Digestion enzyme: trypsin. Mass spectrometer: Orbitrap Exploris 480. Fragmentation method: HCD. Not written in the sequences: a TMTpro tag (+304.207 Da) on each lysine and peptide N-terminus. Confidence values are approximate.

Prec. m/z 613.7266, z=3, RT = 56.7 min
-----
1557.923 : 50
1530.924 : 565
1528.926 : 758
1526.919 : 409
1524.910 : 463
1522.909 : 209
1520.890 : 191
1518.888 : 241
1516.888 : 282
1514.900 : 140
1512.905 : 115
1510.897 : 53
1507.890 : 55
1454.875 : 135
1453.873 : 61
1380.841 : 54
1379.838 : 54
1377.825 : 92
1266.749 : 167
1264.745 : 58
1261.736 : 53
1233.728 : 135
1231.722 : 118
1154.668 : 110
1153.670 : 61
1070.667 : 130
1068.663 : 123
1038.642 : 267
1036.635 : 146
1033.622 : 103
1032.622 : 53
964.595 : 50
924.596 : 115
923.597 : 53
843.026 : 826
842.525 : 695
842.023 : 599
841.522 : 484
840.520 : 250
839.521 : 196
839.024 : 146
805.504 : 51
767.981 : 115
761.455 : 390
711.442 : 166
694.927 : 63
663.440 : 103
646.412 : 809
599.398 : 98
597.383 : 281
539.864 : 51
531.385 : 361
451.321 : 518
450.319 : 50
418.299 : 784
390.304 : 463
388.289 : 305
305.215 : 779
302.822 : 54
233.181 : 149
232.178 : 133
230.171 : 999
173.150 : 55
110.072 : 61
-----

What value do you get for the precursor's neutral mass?
The expression (m/z − 1.00728) × 3 evaluates to 1838.158 Da.

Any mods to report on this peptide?
No modification to report.

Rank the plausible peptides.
{"ILDKFYK": "very likely, 95%"}

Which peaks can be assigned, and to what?
305.215: cleaved tag
390.304: a1
418.299: b1
451.321: y1
531.385: b2
539.864: b4(2+)
597.383: y4(2+)
646.412: b3
694.927: b6(2+)
711.442: y6(2+)
761.455: y3

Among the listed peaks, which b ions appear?
b1, b2, b3, b4 and b6.